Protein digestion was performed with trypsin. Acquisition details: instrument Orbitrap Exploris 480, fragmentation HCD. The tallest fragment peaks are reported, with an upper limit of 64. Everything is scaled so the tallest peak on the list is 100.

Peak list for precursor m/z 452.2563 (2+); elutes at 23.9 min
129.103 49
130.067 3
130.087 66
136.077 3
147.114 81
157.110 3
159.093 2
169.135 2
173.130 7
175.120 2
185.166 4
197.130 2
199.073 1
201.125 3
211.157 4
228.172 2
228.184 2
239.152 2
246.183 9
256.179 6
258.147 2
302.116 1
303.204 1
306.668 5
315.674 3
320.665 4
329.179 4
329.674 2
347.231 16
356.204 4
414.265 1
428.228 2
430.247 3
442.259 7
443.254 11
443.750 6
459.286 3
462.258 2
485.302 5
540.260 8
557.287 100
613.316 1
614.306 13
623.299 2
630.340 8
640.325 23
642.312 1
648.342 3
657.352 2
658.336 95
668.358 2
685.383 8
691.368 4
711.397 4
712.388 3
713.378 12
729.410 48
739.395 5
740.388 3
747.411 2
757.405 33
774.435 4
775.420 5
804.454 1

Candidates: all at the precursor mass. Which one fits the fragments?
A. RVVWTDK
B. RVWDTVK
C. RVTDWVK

Answer: B

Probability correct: 99%
Peak annotations: y1-H2O 129.103, y1-NH3 130.087, y1 147.114, imm. W 159.093, int. TV-CO 173.130, int. TV 201.125, y2-H2O 228.172, a2 228.184, b2-NH3 239.152, y2 246.183, b2 256.179, int. WD 302.116, b5-H2O 2+ 320.665, b5 2+ 329.674, y3 347.231, a3 414.265, b3 442.259, p-H2O 2+ 443.254, p-NH3 2+ 443.750, y4 462.258, b4-NH3 540.260, b4 557.287, a5 630.340, b5-H2O 640.325, y5 648.342, b5 658.336, a6 729.410, b6-H2O 739.395, y6 747.411, b6 757.405